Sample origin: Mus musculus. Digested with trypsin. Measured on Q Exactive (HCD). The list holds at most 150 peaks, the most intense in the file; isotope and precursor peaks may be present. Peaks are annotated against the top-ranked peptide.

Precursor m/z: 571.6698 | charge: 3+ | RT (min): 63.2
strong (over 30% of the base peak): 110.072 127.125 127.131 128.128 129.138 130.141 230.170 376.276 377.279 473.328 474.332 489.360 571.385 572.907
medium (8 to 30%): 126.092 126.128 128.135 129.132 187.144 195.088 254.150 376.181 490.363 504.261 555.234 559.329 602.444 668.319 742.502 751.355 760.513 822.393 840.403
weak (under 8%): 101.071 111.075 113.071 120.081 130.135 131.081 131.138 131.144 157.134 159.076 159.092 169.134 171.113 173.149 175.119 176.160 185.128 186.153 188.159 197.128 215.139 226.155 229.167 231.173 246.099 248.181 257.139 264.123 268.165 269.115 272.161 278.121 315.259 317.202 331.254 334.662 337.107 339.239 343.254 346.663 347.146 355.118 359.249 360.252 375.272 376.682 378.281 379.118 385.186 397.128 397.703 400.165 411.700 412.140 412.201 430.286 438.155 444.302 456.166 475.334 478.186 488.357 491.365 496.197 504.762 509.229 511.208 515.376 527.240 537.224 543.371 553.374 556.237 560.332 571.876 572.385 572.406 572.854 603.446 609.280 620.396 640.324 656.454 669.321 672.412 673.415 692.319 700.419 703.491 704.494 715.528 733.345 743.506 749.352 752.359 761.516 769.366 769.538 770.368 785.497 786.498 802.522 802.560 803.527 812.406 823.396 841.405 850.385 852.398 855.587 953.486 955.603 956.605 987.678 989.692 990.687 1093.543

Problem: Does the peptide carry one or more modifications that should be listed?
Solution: Yes, record carbamidomethylation on C3 and a TMT 6/10/11-plex tag on K14.

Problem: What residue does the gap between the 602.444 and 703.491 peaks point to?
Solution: That is a gap of 101.047, so it matches threonine (T) (residue mass 101.048).

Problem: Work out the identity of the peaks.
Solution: 376.276 y1; 489.360 y2; 602.444 y3; 703.491 y4; 760.513 y5; 195.088 b2; 355.118 b3; 456.166 b4; 555.234 b5; 278.121 b5^2; 668.319 b6; 334.662 b6^2; 769.366 b7; 385.186 b7^2; 840.403 b8; 953.486 b9; 359.249 y1-17; 742.502 y5-18; 855.587 y6-18; 337.107 b3-18; 438.155 b4-18; 537.224 b5-18; 269.115 b5-18^2; 751.355 b7-18; 376.181 b7-18^2; 822.393 b8-18; 411.700 b8-18^2; 1093.543 b11-18; 527.240 a5; 640.324 a6; 812.406 a8; 131.081 int. GT-28; 157.134 int. AL-28; 159.076 int. GT; 171.113 int. LG; 185.128 int. AL; 187.144 int. LT-28; 197.128 int. LT-18; 215.139 int. LT; 254.150 int. LGT-18; 272.161 int. LGT; 110.072 immonium H; 230.170 cleaved tag; 126.128 reporter ion; 127.125 reporter ion; 127.131 reporter ion; 128.128 reporter ion; 128.135 reporter ion; 129.132 reporter ion; 129.138 reporter ion; 130.135 reporter ion; 130.141 reporter ion; 131.138 reporter ion; 131.144 reporter ion; 111.075 immonium H+i; 231.173 cleaved tag+i; 376.682 b7-18^2+i; 377.279 y1+i; 378.281 y1+2i; 412.201 b8-18^2+i; 490.363 y2+i; 491.365 y2+2i; 556.237 b5+i; 603.446 y3+i; 669.321 b6+i; 704.494 y4+i; 743.506 y5-18+i; 752.359 b7-18+i; 761.516 y5+i; 770.368 b7+i; 823.396 b8-18+i; 841.405 b8+i

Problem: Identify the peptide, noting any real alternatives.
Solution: {"HGC(+57.02)TVLTALGTILK(+229.16)": "99%"}